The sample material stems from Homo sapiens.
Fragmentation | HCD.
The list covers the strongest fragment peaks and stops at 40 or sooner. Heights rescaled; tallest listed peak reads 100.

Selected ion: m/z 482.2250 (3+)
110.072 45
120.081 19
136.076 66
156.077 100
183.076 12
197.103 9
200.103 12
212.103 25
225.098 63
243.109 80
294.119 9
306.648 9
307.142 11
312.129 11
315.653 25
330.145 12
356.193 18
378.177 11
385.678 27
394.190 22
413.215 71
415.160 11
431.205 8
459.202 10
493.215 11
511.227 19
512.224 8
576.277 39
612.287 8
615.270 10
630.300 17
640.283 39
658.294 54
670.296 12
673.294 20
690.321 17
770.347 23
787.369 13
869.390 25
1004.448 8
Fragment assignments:
m/z 156.08: y1 +H
m/z 243.11: y2 +S
m/z 356.19: y3 +L
m/z 413.22: y4 +G
m/z 576.28: y5 +Y
m/z 690.32: y6 +N
m/z 787.37: y7 +P
m/z 394.19: y7^2
m/z 200.10: b2 +AQ
m/z 511.23: b5 +SHS
m/z 658.29: b6 +F
m/z 378.18: b7^2 +P
m/z 869.39: b8 +N
m/z 225.10: y2-H2O
m/z 673.29: y6-NH3
m/z 770.35: y7-NH3
m/z 385.68: y7-NH3^2
m/z 1004.45: y9-NH3
m/z 183.08: b2-NH3
m/z 493.22: b5-H2O
m/z 640.28: b6-H2O
m/z 630.30: a6
m/z 212.10: int(PN)
m/z 294.12: int(SHS-H2O)
m/z 312.13: int(SHS)
m/z 459.20: int(SHSF)
m/z 110.07: imm(H)
m/z 120.08: imm(F)
m/z 136.08: imm(Y)
Possible sequences:
1. AQSHSFPNYGLSH (99%)
Chemical formula: C64H89N19O20
Calculated monoisotopic mass: 1443.6531 Da
Mass error: +0.0 ppm
Cleavages seen: 9 of 12
Protein: Haloacid dehalogenase-like hydrolase domain-containing protein 3 (HDHD3, Q9BSH5)
Measured neutral mass: 1443.653 Da
Residues the ladder does not order: A1-Q2, S3-S5